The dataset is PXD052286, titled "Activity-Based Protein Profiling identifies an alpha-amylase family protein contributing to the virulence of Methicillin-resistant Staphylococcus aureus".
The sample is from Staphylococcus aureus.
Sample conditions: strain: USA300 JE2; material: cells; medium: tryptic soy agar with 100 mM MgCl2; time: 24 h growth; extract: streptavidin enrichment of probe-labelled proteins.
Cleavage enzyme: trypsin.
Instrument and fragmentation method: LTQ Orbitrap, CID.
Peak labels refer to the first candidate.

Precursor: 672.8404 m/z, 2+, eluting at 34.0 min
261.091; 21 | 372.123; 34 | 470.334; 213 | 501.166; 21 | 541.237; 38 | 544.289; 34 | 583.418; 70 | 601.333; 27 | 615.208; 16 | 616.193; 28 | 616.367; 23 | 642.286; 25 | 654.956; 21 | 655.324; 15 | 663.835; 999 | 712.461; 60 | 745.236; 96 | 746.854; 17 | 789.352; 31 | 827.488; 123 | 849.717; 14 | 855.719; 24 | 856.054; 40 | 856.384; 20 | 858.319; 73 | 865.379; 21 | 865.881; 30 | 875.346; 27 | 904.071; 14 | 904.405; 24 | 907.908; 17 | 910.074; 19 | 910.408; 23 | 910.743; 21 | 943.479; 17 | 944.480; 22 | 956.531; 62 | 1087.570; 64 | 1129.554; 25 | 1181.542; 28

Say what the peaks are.
663.835 is precursor-H2O 2+ | 470.334 is y4 | 827.488 is y7 | 745.236 is b6-NH3 | 858.319 is b7-NH3 | 583.418 is y5 | 1087.570 is y9 | 956.531 is y8 | 712.461 is y6 | 372.123 is b3-NH3 | 544.289 is y9 2+ | 616.193 is b5-NH3 | 1181.542 is b10-NH3 | 875.346 is b7 | 261.091 is int. EM | 501.166 is b4-NH3 | 615.208 is b5-H2O

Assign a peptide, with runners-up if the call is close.
QEMEDELPIIK
P(correct): 99%
Next best: none

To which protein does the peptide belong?
Teichoic acid biosynthesis protein (QU38_14535, A0AA40JJX8), residues 378 to 388; the same sequence is also encoded elsewhere (other genes: 23).

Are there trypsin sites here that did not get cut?
Missed sites: 0.